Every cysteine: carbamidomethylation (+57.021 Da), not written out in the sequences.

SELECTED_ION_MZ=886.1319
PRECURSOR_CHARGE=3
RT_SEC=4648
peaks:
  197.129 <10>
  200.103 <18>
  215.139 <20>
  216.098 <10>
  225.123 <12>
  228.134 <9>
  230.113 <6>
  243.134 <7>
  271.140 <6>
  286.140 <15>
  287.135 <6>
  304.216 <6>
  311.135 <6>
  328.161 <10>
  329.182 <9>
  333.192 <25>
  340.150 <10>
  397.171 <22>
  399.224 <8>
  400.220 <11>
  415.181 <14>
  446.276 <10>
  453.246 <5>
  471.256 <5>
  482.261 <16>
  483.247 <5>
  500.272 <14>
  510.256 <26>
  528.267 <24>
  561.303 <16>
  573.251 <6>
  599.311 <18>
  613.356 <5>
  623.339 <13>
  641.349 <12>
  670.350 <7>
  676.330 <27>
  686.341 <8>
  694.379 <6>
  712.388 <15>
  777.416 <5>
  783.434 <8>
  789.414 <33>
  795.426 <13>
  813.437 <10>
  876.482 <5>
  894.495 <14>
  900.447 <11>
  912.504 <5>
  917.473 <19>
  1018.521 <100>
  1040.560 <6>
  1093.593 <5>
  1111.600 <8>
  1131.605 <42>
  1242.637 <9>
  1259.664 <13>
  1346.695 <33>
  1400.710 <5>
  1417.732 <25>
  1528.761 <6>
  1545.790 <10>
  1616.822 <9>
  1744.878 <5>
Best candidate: ELDGLLATVQAQASQITQIDDLWK
Chance of being right: 99%
Error: -0.6 ppm
Matched intensity: 88%
From protein: Fluorescence recovery protein (frp, P74103)
Protein positions: 28-51
Protein's organism: Synechocystis sp.
Observed mass: 2655.374 Da
Residues the ladder does not order: E1-L2, D3-G4, W23-K24
Peak identities:
QA internal	200.10
a2	215.14
SQ internal	216.10
b2-H2O	225.12
VQ internal	228.13
TQ internal	230.11
b2	243.13
AQA internal	271.14
LDG internal	286.14
QAS internal	287.14
QAQ internal	328.16
TVQ internal	329.18
y2	333.19
b3-H2O	340.15
b4-H2O	397.17
LDGL internal	399.22
ATVQ internal	400.22
b4	415.18
y3	446.28
QITQ internal	471.26
a5	500.27
b5-H2O	510.26
b5	528.27
y4	561.30
a6	613.36
b6-H2O	623.34
b6	641.35
y5	676.33
b7-H2O	694.38
b7	712.39
y6	789.41
b8-H2O	795.43
b8	813.44
b9-H2O	894.50
y7-NH3	900.45
b9	912.50
y7	917.47
y8	1018.52
b10	1040.56
b11-H2O	1093.59
b11	1111.60
y9	1131.61
y10-NH3	1242.64
y10	1259.66
y11	1346.70
y12-NH3	1400.71
y12	1417.73
y13-NH3	1528.76
y13	1545.79
y14	1616.82
y15	1744.88

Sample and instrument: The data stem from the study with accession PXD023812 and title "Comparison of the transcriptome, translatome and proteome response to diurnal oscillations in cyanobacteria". The sample is from Synechocystis sp. PCC 6803 substr. GT-I. The sample: strain: PCC 6803 substrain GT-I; material: cells; medium: BG-11; setting: turbidostat photobioreactor, artificial day-night light regime, 7% CO2. Digestion of the proteins employed trypsin. Setup: Q Exactive HF, HCD.